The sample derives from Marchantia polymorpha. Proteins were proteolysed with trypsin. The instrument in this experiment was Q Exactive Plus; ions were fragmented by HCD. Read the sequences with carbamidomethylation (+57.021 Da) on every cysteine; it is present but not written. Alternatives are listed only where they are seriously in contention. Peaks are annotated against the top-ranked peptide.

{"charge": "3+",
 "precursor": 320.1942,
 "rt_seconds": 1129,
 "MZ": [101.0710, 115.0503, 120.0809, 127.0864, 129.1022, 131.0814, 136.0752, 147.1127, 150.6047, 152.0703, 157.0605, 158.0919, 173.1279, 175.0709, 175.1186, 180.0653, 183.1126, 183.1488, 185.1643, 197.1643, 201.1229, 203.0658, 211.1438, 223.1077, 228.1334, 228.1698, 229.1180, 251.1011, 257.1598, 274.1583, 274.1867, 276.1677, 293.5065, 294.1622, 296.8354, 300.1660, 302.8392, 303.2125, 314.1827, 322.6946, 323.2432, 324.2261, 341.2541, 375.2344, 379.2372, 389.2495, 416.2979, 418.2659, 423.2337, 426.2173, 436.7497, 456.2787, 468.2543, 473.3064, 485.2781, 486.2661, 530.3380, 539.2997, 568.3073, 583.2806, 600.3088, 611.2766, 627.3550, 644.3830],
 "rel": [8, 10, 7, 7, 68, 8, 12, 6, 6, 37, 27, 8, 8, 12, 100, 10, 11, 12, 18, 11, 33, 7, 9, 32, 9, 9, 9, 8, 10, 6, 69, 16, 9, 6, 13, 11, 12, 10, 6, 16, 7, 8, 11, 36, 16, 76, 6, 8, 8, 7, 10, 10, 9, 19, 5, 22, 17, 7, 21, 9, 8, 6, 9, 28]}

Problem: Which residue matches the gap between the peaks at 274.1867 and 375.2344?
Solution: The spacing comes out at 101.0477. That corresponds to threonine (T), residue mass 101.0477.

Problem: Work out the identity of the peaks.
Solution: y1 175.1186; y2 274.1867; y3 375.2344; b2 228.1698; b3 341.2541; b4 456.2787; y1-NH3 158.0919; y2-NH3 257.1598; y4-H2O 485.2781; y4-NH3 486.2661; y5-H2O 600.3088; b2-NH3 211.1438; b3-H2O 323.2432; b3-NH3 324.2261; imm Q 101.0710

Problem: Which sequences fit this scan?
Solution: KVLDQTVR
Reliability: firm
Also possible: n/a

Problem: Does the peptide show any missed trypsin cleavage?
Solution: 1 missed: after K1.

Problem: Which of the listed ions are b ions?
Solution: b2, b3 and b4.

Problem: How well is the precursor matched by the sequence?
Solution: Computed m/z 320.1942, giving 0.0 ppm error.

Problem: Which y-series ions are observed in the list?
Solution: y1, y2 and y3.